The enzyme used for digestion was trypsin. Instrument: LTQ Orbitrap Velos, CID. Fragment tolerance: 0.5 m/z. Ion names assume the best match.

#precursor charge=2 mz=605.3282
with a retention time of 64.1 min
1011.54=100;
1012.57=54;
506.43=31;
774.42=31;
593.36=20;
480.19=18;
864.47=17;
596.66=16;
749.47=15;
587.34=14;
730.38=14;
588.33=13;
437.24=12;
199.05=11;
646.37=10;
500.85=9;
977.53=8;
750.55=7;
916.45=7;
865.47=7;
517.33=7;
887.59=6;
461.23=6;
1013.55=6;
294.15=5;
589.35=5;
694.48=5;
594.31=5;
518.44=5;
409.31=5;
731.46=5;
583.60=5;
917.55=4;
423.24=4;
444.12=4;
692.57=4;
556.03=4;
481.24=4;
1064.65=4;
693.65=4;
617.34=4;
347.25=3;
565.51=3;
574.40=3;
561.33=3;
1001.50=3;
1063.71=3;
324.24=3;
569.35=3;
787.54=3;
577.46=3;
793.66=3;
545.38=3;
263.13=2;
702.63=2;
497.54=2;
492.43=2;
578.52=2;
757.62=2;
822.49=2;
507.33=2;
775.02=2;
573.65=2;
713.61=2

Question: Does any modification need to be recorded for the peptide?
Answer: Negative.

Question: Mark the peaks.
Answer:
1011.54: y9+
1012.57: y9+ 13C
506.43: y9++
593.36: y5+
480.19: y4+
864.47: y8+
749.47: y7+
730.38: b7+
199.05: b2+
750.55: y7+ 13C
916.45: b9+
865.47: y8+ 13C
461.23: b4+
294.15: y2+
594.31: y5+ 13C
917.55: b9+ 13C
423.24: y3+
481.24: y4+ 13C
617.34: b6+
787.54: b8+

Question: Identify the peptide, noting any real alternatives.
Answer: VVFDGVLGEFK - 99%